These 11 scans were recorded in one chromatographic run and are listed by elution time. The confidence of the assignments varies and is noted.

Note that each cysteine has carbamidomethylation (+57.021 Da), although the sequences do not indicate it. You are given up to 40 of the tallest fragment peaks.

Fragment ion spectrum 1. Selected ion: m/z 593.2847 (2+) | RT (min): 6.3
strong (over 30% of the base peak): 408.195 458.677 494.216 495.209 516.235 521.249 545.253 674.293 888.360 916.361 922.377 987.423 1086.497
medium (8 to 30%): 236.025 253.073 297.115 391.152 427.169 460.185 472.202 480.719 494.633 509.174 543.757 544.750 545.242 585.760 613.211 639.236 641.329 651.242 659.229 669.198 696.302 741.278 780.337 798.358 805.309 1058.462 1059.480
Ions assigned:
408.195 y3
545.253 y4
674.293 y5
888.360 y7
987.423 y8
494.216 y8^2
1086.497 y9
543.757 y9^2
641.329 b6
Possible identities:
  VVVT(-h2o)MEHCTK | 80%

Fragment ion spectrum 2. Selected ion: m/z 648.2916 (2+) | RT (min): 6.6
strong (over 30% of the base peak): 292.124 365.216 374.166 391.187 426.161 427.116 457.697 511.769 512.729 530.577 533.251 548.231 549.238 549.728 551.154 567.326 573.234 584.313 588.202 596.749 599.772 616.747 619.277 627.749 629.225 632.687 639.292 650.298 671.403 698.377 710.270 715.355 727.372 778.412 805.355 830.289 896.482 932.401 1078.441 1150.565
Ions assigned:
932.401 y9
548.231 y10^2
457.697 y9-H2O^2
1078.441 y10-NH3
639.292 parent-H2O^2
Possible identities:
  ISYQS(-h2o)SSAEEGR | 10%
  ISYQSS(-h2o)SAEEGR | 10%
  ISYQSSS(-h2o)AEEGR | 10%
  ISYQSSSAE(-h2o)EGR | 5%

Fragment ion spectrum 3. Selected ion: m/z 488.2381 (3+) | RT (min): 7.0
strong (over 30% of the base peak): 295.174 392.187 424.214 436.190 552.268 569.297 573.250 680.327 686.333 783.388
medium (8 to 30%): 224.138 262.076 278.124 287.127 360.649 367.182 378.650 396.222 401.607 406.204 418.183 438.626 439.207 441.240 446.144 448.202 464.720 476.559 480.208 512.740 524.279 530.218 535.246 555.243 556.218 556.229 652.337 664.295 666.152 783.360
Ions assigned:
436.190 y3
573.250 y4
287.127 y4^2
686.333 y5
783.388 y6
424.214 b4
552.268 b5
680.327 b6
418.183 y3-H2O
555.243 y4-H2O
556.229 y4-NH3
278.124 y4-H2O^2
224.138 b2-H2O
295.174 b3-H2O
406.204 b4-H2O
535.246 b5-NH3
524.279 a5
652.337 a6
Possible identities:
  QLAE(-h2o)QQPIHTCR | 85%
Molecular formula: C61H99N21O19S | Precursor error: -15.2 ppm | Share of listed intensity explained: 67% | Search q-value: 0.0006 | Order taken from the database: Q1-E4, T10-R12

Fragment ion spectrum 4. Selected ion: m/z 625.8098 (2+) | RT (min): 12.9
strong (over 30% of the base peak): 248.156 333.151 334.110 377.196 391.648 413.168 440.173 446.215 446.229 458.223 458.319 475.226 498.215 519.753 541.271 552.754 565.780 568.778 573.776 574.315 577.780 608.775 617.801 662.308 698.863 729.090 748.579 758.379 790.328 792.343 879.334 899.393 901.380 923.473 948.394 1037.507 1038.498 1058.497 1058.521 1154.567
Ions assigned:
248.156 y2
377.196 y3
446.229 y4
574.315 y5
923.473 y8
1037.507 y9
568.778 y10^2
475.226 b4
552.754 b10^2
758.379 y7-H2O
333.151 int(NFA)
Possible identities:
  NVNFAMKS(-h2o)ETK | 60%
  NVNFAMKSE(-h2o)TK | 20%
  NVNFAMKSET(-h2o)K | 5%

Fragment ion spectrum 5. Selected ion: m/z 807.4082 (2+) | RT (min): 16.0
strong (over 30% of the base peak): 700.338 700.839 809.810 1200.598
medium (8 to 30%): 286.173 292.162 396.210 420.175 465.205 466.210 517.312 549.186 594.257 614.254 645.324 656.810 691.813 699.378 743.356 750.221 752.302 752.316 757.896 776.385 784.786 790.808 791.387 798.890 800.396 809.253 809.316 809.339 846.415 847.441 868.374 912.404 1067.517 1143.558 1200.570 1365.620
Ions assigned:
846.415 y8
1143.558 y11
1200.598 y12
700.338 y14^2
286.173 b3
691.813 y14-NH3^2
798.890 parent-NH3^2
700.839 y14^2 isotope
Possible identities:
  TIAQGN(-nh3)LSNTDVQAAK | 30%

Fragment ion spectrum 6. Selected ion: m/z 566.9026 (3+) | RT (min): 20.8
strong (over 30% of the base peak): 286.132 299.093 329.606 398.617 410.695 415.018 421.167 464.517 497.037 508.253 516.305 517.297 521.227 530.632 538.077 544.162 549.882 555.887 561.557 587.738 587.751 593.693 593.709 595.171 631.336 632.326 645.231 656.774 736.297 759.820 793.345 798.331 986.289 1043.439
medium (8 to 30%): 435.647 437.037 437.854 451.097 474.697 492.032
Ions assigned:
516.305 y4
631.336 y5
1043.439 y8
587.751 y9^2
437.854 y10^3
736.297 y11^2
544.162 int(CHMD)
Possible identities:
  NLCHMDCHDLLN(deam)R | 70%

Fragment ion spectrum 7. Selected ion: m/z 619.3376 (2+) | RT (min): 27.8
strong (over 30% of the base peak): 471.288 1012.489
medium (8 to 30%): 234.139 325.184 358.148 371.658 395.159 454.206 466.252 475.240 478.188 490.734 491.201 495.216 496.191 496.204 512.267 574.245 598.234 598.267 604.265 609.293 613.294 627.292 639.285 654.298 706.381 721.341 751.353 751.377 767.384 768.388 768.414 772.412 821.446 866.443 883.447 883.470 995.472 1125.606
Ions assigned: none made
Possible identities: unassigned

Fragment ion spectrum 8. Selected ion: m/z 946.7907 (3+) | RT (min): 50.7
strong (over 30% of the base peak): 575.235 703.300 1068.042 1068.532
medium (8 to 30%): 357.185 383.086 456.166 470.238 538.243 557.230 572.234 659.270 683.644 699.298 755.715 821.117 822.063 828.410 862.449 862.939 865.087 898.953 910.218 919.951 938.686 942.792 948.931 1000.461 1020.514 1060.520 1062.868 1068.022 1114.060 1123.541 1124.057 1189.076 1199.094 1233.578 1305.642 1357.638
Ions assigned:
862.939 y16^2
919.951 y17^2
1068.532 y20^2
1305.642 y25^2
575.235 b6
703.300 b7
1000.461 b10
1123.541 y21-H2O^2
1124.057 y21-NH3^2
1189.076 y22-H2O^2
557.230 b6-H2O
Possible identities:
  VEGASMQPSLNPGGSQSSDVVLLN(deam)HWK | 20%
  VEGASMQPSLN(deam)PGGSQSSDVVLLNHWK | 15%
  VEGASMQPSLNPGGSQSSDVVLLNHWK as its M+1 isotope | 10%
  VEGASMQPSLNPGGSQ(deam)SSDVVLLNHWK | 10%

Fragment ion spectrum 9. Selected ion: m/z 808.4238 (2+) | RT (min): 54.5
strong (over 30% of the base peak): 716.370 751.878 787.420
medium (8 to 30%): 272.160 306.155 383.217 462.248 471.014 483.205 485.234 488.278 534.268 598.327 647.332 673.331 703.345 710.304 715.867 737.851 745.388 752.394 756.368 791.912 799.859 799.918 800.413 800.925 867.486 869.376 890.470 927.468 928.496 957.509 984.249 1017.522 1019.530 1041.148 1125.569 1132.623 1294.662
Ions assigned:
306.155 y2
534.268 y4
1294.662 y10
716.370 y11^2
751.878 y12^2
598.327 b5
647.332 b11-NH3^2
799.918 parent-NH3^2
800.413 parent-NH3^2 isotope
Possible identities:
  LAHYLEK(carb)ALLDMR | 80%

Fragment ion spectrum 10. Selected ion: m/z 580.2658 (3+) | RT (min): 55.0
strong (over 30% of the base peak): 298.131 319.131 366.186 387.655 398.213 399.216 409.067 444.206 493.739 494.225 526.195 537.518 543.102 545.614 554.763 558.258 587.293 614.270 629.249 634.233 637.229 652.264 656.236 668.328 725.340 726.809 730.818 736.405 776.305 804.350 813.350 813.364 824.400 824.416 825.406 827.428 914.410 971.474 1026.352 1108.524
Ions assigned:
725.340 y7
824.416 y8
971.474 y9
1108.524 y10
554.763 y10^2
813.364 y14^2
804.350 y14-H2O^2
Possible identities:
  IEDWSHFVSSAGEFK | 90%
Molecular formula: C80H111N19O25 | Precursor error: -13.9 ppm | Share of listed intensity explained: 20% | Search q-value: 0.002 | Cleavage: one end was not made by the enzyme | Order taken from the database: E2-S5, S9-K15

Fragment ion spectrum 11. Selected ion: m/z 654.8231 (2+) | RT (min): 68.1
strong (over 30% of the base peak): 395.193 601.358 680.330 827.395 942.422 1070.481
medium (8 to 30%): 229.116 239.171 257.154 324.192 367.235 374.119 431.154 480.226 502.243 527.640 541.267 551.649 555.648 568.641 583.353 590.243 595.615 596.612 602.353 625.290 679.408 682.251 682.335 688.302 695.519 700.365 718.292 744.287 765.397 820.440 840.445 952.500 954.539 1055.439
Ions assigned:
680.330 y6
827.395 y7
942.422 y8
1070.481 y9
239.171 b2
367.235 b3
Possible identities:
  (+26)-VLQDFGLDGYR | 35%

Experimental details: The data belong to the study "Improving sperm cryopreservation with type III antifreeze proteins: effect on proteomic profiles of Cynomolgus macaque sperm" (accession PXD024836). Conditions of this sample: organism: Macaca fascicularis; material: sperm. The digesting enzyme was trypsin. For these measurements the instrument was timsTOF Pro.